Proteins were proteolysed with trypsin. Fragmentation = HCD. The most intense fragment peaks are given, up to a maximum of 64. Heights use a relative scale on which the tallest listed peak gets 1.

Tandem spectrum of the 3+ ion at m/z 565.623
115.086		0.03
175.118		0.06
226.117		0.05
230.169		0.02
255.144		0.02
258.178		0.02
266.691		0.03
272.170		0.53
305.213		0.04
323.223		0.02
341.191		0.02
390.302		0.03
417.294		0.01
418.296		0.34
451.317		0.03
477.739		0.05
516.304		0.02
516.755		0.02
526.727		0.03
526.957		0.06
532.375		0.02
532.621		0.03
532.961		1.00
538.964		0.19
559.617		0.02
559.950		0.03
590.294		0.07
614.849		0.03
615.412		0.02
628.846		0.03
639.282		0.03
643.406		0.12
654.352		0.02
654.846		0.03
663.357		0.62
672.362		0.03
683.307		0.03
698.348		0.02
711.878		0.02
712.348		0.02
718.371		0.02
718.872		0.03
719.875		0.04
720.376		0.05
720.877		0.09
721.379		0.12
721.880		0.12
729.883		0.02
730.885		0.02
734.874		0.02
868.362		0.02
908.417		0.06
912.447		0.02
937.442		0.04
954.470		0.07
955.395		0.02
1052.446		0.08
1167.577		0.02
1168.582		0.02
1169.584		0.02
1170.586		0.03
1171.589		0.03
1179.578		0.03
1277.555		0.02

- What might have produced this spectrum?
  (+304.21)-LPQPSSGRES(+79.97)PR, probability 99%

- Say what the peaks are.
  175.118 -> y1; 226.117 -> internal PQ; 255.144 -> y2-NH3; 272.170 -> y2; 305.213 -> cleaved tag; 341.191 -> y3-H3PO4; 390.302 -> a1; 418.296 -> b1; 477.739 -> y9-H3PO4++; 526.727 -> y9++; 532.961 -> prec-H3PO4+++; 559.617 -> prec-H2O+++; 559.950 -> prec-NH3+++; 590.294 -> y11-H3PO4++; 615.412 -> a3; 628.846 -> b9++; 639.282 -> y11++; 643.406 -> b3; 663.357 -> b10-H3PO4++; 711.878 -> b11-H3PO4++; 712.348 -> b10++; 868.362 -> y7; 954.470 -> y9-H3PO4; 955.395 -> y8; 1052.446 -> y9; 1179.578 -> y11-H3PO4; 1277.555 -> y11

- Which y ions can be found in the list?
  y1, y2, y7, y8, y9 and y11.

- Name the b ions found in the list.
  b1, b3, b9 and b10.

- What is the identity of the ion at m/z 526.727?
  m/z 526.727 is identified as y9++, representing the last 9 residues (PSSGRESPR), charge 2+.

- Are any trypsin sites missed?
  After R8; 1 in total.